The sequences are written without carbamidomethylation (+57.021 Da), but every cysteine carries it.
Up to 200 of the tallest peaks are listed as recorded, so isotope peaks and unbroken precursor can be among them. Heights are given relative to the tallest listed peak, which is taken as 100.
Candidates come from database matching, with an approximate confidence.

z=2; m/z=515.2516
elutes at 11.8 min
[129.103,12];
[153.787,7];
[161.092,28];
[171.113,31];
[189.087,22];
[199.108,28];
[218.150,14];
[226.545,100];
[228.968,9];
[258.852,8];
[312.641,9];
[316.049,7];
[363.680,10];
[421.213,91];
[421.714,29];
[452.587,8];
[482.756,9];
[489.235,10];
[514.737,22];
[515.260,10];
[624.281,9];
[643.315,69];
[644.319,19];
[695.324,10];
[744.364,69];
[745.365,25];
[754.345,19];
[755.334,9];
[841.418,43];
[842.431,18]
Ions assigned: y2 +AK = 218.150 | y7 = 643.315 | y8 +T = 744.364 | y9 +P = 841.418 | y9^2 = 421.213 | b2 +TS = 189.087 | y1-H2O = 129.103 | y8-H2O^2 = 363.680 | a2 = 161.092 | internal PT-CO = 171.113 | internal PT = 199.108 | y9^2 isotope = 421.714 | y7 isotope = 644.319 | y8 isotope = 745.365
Plausible peptides:
- TSPTGGSSHAK	90%
Modified residues: none; Formula: C41H68N14O17; Monoisotopic mass: 1028.4887 Da; Precursor error: -0.0 ppm; Matched intensity: 65%; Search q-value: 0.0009; Measured neutral mass: 1028.489 Da; Order not fixed by the main ion series: T1-S2, G5-H9, A10-K11

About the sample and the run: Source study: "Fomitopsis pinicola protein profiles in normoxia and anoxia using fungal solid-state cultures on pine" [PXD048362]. Sampled organism(s): Fomitopsis pinicola. Digestion: trypsin. Instrument used: Orbitrap Exploris 480.